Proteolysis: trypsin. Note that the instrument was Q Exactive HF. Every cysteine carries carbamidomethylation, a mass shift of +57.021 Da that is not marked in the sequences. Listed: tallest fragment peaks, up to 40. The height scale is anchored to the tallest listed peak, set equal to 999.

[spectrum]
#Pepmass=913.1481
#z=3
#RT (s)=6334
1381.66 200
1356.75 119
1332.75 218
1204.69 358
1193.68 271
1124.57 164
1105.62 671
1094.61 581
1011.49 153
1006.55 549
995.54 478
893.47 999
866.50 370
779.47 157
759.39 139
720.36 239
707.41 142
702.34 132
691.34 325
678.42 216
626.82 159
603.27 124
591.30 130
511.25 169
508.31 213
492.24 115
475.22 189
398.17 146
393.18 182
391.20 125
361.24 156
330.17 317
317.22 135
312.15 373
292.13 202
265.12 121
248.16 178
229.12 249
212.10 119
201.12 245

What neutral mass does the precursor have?
With 1.00728 as the proton mass, (m/z − 1.00728) × 3 = 2736.422 Da.

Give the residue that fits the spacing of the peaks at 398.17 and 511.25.
Measured gap 113.08 versus residue mass 113.08: a match to leucine or isoleucine (L/I).

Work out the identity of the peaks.
* 248.16 = y2 +TK
* 361.24 = y3 +L
* 508.31 = y4 +F
* 678.42 = y6 +GL
* 779.47 = y7 +T
* 866.50 = y8 +S
* 995.54 = y9 +E
* 1094.61 = y10 +V
* 1193.68 = y11 +V
* 1356.75 = y12 +Y
* 212.10 = b2 +NP
* 398.17 = b4 +AD
* 511.25 = b5 +L
* 1011.49 = b9
* 1124.57 = b10 +I
* 591.30 = b11(2+) +G
* 626.82 = b12(2+) +A
* 1381.66 = b13 +E
* 691.34 = b13(2+)

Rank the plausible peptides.
NPADLKWDAIGAEYVVESTGLFLTK, probability 90%
Further peaks fit a co-eluting peptide: DLTYQVVLGEYNLAVK (2+, m/z 912.99): b2 229.12, y3 317.22, b3 330.17, y6 707.41, b6 720.36, y8 893.47, y9 1006.55, y10 1105.62, y11 1204.69, y12 1332.75